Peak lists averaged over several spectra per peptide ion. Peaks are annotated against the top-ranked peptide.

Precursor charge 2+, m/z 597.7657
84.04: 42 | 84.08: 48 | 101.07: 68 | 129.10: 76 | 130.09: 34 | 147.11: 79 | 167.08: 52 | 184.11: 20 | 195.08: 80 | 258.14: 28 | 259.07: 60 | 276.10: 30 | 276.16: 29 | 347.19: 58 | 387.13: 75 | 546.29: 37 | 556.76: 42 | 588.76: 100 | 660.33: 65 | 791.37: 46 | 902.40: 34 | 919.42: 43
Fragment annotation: 84.04 (imm(E-H2O)); 84.08 (imm(K-NH3)); 101.07 (a1); 129.10 (y1-H2O); 130.09 (y1-NH3); 147.11 (y1); 258.14 (y2-H2O); 259.07 (b2-NH3); 276.10 (b2); 276.16 (y2); 347.19 (y3); 387.13 (b3-NH3); 546.29 (y5); 588.76 (precursor-H2O^2+); 660.33 (y6); 791.37 (y7); 902.40 (y8-NH3); 919.42 (y8)
Hits:
#1 QM(ox)QMNAQAEK, 99%
Modifications: oxidation on M2 | Chemical formula: C46H79N15O18S2 | Explained intensity: 83% | Bond coverage: 7 of 9 | Protein match: Outer membrane protein assembly factor BamD (bamD, P0AC02) | Residues: 224-233 | Organism: Escherichia coli | Order not shown by the fragments: Q1-M2, A6-Q7

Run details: The origin of the sample is Escherichia coli. Fragmentation was carried out by HCD.